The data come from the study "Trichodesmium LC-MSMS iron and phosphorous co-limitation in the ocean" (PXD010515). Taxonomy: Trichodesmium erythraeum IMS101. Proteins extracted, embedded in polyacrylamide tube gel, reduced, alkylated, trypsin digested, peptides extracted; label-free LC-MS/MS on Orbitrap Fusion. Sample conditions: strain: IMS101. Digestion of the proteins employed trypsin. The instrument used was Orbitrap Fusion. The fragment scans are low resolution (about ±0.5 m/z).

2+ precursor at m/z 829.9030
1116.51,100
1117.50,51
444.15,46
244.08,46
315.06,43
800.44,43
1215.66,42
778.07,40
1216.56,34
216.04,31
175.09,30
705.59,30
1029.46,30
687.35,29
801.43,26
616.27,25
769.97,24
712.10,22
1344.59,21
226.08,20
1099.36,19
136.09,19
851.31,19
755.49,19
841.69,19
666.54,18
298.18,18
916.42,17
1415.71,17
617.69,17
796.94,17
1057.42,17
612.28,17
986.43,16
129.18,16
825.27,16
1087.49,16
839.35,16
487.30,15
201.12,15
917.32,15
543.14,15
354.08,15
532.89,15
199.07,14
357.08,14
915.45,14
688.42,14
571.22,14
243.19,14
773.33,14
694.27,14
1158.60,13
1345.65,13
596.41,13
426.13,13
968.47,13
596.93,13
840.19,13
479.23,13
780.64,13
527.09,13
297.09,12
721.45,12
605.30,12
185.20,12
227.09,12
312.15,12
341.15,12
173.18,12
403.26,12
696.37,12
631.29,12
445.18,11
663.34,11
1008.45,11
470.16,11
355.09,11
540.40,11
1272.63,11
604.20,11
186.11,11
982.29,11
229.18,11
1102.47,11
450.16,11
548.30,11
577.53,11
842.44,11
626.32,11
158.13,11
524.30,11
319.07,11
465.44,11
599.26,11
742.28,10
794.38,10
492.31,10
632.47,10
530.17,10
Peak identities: 175.09 y1, 216.04 a2, 226.08 b2-H2O, 244.08 b2, 297.09 b3-H2O, 298.18 b3-NH3, 315.06 b3, 403.26 y3, 426.13 b4-H2O, 444.15 b4, 445.18 b4 M+1, 543.14 b5, 599.26 y5-NH3 or y11-H2O^2, 612.28 b6-H2O, 616.27 y5, 687.35 y6, 688.42 y6 M+1, 800.44 y7, 801.43 y7 M+1, 915.45 y8, 1029.46 y9, 1116.51 y10, 1117.50 y10 M+1, 1215.66 y11, 1216.56 y11 M+1, 1344.59 y12, 1345.65 y12 M+1, 1415.71 y13
Interpretation: NEAEVSNDLANVLDR (prob. 0.99)
Molecular formula: C67H111N21O28
Matched intensity: 44%
Backbone bonds with an ion: 11 of 14
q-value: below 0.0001